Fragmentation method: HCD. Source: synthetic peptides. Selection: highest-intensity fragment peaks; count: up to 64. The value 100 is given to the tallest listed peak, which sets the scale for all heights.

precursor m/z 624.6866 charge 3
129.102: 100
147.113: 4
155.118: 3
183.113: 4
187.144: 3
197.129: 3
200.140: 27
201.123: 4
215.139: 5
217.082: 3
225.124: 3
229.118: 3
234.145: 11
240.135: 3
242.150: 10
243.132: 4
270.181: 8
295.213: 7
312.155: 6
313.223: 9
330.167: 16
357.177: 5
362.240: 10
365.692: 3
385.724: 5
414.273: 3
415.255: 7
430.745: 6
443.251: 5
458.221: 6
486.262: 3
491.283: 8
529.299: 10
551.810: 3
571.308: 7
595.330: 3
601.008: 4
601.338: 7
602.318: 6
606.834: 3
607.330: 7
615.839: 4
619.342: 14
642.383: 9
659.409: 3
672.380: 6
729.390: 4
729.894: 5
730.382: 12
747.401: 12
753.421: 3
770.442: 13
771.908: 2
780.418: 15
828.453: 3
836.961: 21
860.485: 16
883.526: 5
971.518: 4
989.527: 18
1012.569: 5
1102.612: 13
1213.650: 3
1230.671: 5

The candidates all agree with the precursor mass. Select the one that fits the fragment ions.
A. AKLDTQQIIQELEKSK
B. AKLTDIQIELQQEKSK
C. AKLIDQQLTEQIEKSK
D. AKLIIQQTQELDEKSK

Option B. Count of matched b and y ions: 10 for A, 26 for B, 8 for C and 8 for D.

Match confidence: 99%
Marked peaks:
mz,ion
129.102,y1-H2O
200.140,b2
836.961,y14(2+)
989.527,y8
330.167,internal-LTD
860.485,y7
780.418,y13(2+)
619.342,y5
770.442,b7
1102.612,y9
747.401,y6
234.145,y2
242.150,internal-IQ
529.299,b5
362.240,y3
313.223,b3
642.383,b6
491.283,y4
295.213,b3-H2O
601.338,y15(3+)+i
607.330,y10-NH3(2+)
672.380,y11(2+)
312.155,internal-LTD-H2O
602.318,y5-NH3
430.745,y7(2+)
215.139,internal-LT
357.177,internal-DIQ
443.251,internal-LTDI
729.894,y12(2+)
1012.569,b9
1230.671,y10
385.724,b7(2+)
883.526,b8
201.123,internal-DI-CO
183.113,b2-NH3
147.113,y1
601.008,y15(3+)
615.839,y10(2+)
729.390,y6-H2O
243.132,internal-IE
971.518,y8-H2O
606.834,y10-H2O(2+)
828.453,y14-NH3(2+)
486.262,y8-H2O(2+)
551.810,y9(2+)
365.692,y6-NH3(2+)
217.082,internal-TD
753.421,b7-NH3
1213.650,y10-NH3
197.129,internal-LT-H2O
229.118,internal-DI
187.144,internal-LT-CO
414.273,b4
225.124,internal-IE-H2O
771.908,y13-NH3(2+)